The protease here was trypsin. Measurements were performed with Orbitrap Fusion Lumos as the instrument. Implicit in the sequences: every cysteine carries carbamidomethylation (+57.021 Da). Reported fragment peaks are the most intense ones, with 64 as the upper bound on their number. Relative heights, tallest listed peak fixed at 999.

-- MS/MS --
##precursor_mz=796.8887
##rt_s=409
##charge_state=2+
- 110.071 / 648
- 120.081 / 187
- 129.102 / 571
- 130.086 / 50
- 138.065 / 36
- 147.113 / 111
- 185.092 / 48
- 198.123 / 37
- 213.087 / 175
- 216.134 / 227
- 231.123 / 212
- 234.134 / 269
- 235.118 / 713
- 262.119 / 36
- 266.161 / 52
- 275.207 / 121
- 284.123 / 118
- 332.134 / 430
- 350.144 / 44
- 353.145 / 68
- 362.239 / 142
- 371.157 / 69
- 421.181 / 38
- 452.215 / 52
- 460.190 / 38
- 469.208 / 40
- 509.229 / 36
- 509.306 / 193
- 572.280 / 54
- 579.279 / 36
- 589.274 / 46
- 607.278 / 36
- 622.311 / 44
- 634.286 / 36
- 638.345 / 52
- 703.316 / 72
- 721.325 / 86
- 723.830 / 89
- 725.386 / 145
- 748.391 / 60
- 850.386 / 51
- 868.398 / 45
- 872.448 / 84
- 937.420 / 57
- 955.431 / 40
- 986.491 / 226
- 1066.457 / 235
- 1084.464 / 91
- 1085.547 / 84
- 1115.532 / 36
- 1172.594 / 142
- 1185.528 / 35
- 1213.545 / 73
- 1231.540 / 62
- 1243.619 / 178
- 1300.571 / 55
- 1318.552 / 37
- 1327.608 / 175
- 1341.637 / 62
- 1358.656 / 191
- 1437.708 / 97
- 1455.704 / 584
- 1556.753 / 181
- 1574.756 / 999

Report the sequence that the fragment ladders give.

Taking the precursor at m/z 796.8887 with its charge of 2+, we get a neutral mass of 1591.763 Da.

We read the y series from the C-terminus, starting from water plus a proton (19.018):
y1 147.113: +128.095 = K
y2 275.207: +128.094 = K
y3 362.239: +87.032 = S
y4 509.306: +147.067 = F
y5 638.345: +129.039 = E
y6 725.386: +87.041 = S
y7 872.448: +147.062 = F
y8 986.491: +114.043 = N
y9 1085.547: +99.056 = V
y10 1172.594: +87.047 = S
y11 1243.619: +71.025 = A
y12 1358.656: +115.037 = D
y13 1455.704: +97.048 = P
The whole peptide (MH+) lies 137.07 above the last y ion, matching H

b series, N-terminal residue first, counted from a proton (1.007):
b2 235.118: +234.111 = perhaps A + Y, or F + S, or H + P (order unknown)
b3 350.144: +115.026 = D
b4 421.181: +71.037 = A
b(n) 607.278: +186.097 = perhaps W, or S + V (order unknown)
b(n) 721.325: +114.047 = N
b(n) 868.398: +147.073 = F
b(n) 955.431: +87.033 = S
b(n) 1084.464: +129.033 = E
b(n) 1231.540: +147.076 = F
Gap between the last b ion and the whole peptide (MH+, less water): 343.22 = a gap of unknown composition

Result: HPDASVNFSEFSKK, 1591.763 Da (calculated).

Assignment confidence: 99%
Fragment matches: 110.071 immonium H | 120.081 immonium F | 129.102 y1-H2O | 130.086 y1-NH3 | 147.113 y1 | 185.092 int PD-CO | 198.123 int SK-H2O | 213.087 int PD | 216.134 int SK | 235.118 b2 | 262.119 int NF | 275.207 y2 | 284.123 int PDA | 332.134 b3-H2O | 350.144 b3 | 362.239 y3 | 371.157 int PDAS | 421.181 b4 | 469.208 b9-H2O++ | 509.306 y4 | 589.274 b6-H2O | 607.278 b6 | 622.311 y11++ | 638.345 y5 | 703.316 b7-H2O | 721.325 b7 | 723.830 b13++ | 725.386 y6 | 850.386 b8-H2O | 868.398 b8 | 872.448 y7 | 937.420 b9-H2O | 955.431 b9 | 986.491 y8 | 1066.457 b10-H2O | 1084.464 b10 | 1085.547 y9 | 1172.594 y10 | 1213.545 b11-H2O | 1231.540 b11 | 1243.619 y11 | 1300.571 b12-H2O | 1318.552 b12 | 1341.637 y12-NH3 | 1358.656 y12 | 1437.708 y13-H2O | 1455.704 y13